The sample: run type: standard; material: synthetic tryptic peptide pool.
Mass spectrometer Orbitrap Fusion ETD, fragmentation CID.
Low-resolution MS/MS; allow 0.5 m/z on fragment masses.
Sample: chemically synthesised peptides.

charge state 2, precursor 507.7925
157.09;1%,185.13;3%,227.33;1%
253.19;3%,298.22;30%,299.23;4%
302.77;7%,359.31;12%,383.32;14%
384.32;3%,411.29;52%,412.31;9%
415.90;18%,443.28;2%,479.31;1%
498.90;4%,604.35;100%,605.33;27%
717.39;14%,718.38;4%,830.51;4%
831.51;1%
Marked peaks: y5 at 604.35, y5 2+ at 302.77, y6 +L at 717.39, y6 2+ at 359.31, y7 +L at 830.51, y7 2+ at 415.90, b2 +AL at 185.13, b3 +L at 298.22, b4 +L at 411.29, a4 at 383.32, prec-H2O 2+ at 498.90, b4 M+1 at 412.31, y5 M+1 at 605.33, y6 M+1 at 718.38, y7 M+1 at 831.51
Proposed peptide: ALLLPGQM(+15.99)R (prob. 80%)
Observed mass: 1013.570 Da